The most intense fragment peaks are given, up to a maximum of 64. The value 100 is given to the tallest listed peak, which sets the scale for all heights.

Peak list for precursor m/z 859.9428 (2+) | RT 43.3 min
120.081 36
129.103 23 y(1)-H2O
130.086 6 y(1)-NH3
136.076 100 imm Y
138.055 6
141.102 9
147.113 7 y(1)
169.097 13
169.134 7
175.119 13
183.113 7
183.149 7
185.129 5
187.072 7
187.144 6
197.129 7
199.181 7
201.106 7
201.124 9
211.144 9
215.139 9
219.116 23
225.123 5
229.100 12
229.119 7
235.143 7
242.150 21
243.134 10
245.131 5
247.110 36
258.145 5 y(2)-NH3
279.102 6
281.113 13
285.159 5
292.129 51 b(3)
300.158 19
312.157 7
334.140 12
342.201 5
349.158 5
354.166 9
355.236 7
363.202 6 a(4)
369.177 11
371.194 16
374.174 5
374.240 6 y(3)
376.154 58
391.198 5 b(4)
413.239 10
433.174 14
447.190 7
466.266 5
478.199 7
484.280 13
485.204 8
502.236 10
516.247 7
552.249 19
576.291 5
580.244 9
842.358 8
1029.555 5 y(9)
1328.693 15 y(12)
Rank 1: GAYVPAMADENIIVQK
Conf.: moderate, 75%
Alternative assignments: n/a
Measured neutral mass: 1717.871 Da

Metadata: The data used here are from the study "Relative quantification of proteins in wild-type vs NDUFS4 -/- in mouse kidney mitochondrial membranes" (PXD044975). The sample analysed here came from Mus musculus. Kidney mitochondrial membranes (20 µg) digested with trypsin in 0.5% deoxycholate for 48 h; deoxycholate removed by ethyl acetate extraction; nano C18 reverse-phase LC, 84 min gradient; Q Exactive Plus, HCD top-10 DDA, label-free. The peptides result from digestion with trypsin. Peptides were fragmented with HCD.